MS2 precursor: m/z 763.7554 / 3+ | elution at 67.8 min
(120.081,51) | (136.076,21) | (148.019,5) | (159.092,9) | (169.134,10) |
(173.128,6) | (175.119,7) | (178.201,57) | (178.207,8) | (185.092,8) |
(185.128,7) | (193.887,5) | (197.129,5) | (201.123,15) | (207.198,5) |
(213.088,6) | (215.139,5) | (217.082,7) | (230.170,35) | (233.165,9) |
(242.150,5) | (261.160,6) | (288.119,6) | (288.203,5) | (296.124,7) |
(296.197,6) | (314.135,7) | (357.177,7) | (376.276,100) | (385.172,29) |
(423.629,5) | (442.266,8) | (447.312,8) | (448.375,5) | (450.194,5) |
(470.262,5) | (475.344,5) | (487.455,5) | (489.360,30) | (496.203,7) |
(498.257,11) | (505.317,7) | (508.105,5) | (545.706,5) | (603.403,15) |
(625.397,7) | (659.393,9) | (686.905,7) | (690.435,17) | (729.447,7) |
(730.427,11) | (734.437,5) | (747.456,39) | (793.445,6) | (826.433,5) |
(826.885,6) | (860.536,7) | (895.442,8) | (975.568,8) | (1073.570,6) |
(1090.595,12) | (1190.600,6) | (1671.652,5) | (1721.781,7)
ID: LSLQPSEAIFLDDLGSNLK[TMT6plex]
Assignment confidence: near certain
Not ruled out: none close
PTMs: a TMT 6/10/11-plex tag on K19 | Theoretical neutral mass: 2288.2467 Da | Error: -1.0 ppm | Intensity explained: 63% | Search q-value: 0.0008 | Species: Mus musculus | Neutral mass: 2288.244 Da
Assignments:
y1: 376.28
y2: 489.36
y3: 603.40
y4: 690.44
y5: 747.46
y6: 860.54
y7: 975.57
y8: 1090.60
b2: 201.12
b4: 442.27
b8: 826.43
y5-H2O: 729.45
y5-NH3: 730.43
y8-NH3: 1073.57
b3-H2O: 296.20
a2: 173.13
internal-PS: 185.09
internal-AI: 185.13
internal-SE: 217.08
internal-IF-CO: 233.17
internal-LQ: 242.15
internal-IF: 261.16
internal-SEA: 288.12
internal-PSE-H2O: 296.12
internal-PSE: 314.14
internal-PSEA: 385.17
internal-PSEAI: 498.26
F immonium: 120.08
intact tag: 230.17

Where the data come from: Material from Mus musculus was analysed. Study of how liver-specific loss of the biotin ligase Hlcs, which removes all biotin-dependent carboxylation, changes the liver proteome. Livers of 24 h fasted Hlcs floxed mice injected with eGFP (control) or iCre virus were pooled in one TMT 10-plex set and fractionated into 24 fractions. Sample conditions: run type: fraction series; material: liver; genotype: Hlcs floxed; time: 24 h fasted; tmt mix: eGFP-injected control and iCre-injected Hlcs liver knockout; fraction: 2. Enzymatic digestion was performed using trypsin. Run on Orbitrap Fusion Lumos, fragmented with HCD.